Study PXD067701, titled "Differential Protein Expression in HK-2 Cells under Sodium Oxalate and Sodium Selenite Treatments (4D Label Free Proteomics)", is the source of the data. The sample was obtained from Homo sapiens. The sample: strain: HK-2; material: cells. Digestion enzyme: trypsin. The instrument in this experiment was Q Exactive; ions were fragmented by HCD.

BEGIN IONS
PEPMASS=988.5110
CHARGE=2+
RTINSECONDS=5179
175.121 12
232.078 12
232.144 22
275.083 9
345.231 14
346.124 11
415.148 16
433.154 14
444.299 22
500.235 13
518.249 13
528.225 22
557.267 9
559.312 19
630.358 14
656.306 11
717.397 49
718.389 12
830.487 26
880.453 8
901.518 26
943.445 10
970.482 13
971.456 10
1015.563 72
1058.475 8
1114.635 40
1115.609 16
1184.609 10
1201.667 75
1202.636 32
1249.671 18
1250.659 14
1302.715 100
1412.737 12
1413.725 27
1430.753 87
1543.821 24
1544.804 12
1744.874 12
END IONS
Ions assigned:
175.121  y1+
232.144  y2+
345.231  y3+
444.299  y4+
630.358  y6+
717.397  y7+
830.487  y8+
901.518  y9+
1015.563  y10+
1114.635  y11+
1201.667  y12+
1302.715  y13+
232.078  b2+
346.124  b4+
433.154  b5+
1744.874  b18+
415.148  b5-H2O+
528.225  b6-H2O+
943.445  b10-H2O+
1058.475  b11-NH3+
275.083  internal-C[Carbamidomethyl]GG
ID: AC[Carbamidomethyl]GGSIQTSVNALSADVLGR
How sure: 0.99
Molecular formula: C80H138N26O30S
Calculated mass: 1974.9793 Da
Precursor error: +14.2 ppm
Intensity explained: 62%
Bond coverage: 15 of 19
Protein's organism: Homo sapiens
Precursor neutral mass: 1975.007 Da
Residues the ladder does not order: A1-C2, I6-Q7, A15-D16